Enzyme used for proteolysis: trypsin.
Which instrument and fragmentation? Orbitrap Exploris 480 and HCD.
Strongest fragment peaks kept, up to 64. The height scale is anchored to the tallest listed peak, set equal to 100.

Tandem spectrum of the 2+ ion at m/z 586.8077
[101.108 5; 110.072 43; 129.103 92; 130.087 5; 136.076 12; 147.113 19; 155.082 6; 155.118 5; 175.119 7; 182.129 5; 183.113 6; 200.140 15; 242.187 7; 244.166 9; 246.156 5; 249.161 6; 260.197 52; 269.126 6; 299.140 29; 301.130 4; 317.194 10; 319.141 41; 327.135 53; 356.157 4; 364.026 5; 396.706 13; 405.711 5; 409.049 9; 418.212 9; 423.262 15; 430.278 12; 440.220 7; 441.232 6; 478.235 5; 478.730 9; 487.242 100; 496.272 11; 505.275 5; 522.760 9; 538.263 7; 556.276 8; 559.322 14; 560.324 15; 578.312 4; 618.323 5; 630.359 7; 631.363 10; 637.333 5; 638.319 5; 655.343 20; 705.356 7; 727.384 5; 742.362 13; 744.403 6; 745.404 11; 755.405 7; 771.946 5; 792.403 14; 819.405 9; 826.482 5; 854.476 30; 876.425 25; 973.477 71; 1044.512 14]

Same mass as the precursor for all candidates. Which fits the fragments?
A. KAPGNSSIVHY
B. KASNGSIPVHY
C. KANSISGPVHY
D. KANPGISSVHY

A, KAPGNSSIVHY. Matches among the b and y ions: 14 for A, 10 for B, 10 for C and 11 for D.

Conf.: 0.99
Assigned peaks: 319.141 = y2+; 418.212 = y3+; 618.323 = y5+; 705.356 = y6+; 819.405 = y7+; 876.425 = y8+; 973.477 = y9+; 487.242 = y9++; 1044.512 = y10+; 522.760 = y10++; 200.140 = b2+; 755.405 = b8+; 854.476 = b9+; 496.272 = b10++; 301.130 = y2-H2O+; 478.235 = y9-H2O++; 478.730 = y9-NH3++; 182.129 = b2-H2O+; 183.113 = b2-NH3+; 538.263 = b6-NH3+; 101.108 = a1+; 826.482 = a9+; 155.082 = PG internal; 269.126 = PGN internal; 356.157 = PGNS internal; 556.276 = PGNSSI internal; 110.072 = imm. H; 136.076 = imm. Y